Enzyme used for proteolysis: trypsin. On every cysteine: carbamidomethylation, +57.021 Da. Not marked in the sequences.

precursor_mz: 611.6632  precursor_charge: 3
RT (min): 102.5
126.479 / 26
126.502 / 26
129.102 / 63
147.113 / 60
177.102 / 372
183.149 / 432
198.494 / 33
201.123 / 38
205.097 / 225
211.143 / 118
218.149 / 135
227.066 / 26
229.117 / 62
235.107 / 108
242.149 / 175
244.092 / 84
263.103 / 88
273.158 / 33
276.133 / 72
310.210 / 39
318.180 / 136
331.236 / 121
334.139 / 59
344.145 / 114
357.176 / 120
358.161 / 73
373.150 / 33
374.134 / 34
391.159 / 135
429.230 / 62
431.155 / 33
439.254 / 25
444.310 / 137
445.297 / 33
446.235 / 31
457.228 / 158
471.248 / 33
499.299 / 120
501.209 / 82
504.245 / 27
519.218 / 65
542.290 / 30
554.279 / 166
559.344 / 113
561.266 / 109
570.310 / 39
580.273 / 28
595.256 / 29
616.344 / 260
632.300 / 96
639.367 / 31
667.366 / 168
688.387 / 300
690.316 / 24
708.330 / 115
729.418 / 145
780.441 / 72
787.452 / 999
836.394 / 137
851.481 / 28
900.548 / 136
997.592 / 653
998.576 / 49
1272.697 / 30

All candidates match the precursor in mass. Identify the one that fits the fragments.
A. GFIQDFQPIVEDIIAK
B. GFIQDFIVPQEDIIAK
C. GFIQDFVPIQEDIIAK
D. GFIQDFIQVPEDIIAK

A (GFIQDFQPIVEDIIAK).

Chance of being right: 0.99
Annotation:
147.113: y1
218.149: y2
331.236: y3
444.310: y4
559.344: y5
688.387: y6
787.452: y7
900.548: y8
997.592: y9
499.299: y9²⁺
205.097: b2
318.180: b3
446.235: b4
561.266: b5
708.330: b6
836.394: b7
129.102: y1-H2O
201.123: y2-NH3
690.316: b6-H2O
177.102: a2
183.149: PI-CO internal
211.143: PI internal
229.117: VE internal
235.107: DF-CO internal
242.149: IQ internal
244.092: QD internal
263.103: DF internal
276.133: FQ internal
310.210: PIV internal
344.145: VED internal
357.176: IQD internal
358.161: EDI internal
391.159: QDF internal
439.254: PIVE internal
457.228: IVED internal
504.245: FIQD internal
519.218: QDFQ internal
554.279: PIVED internal
667.366: PIVEDI internal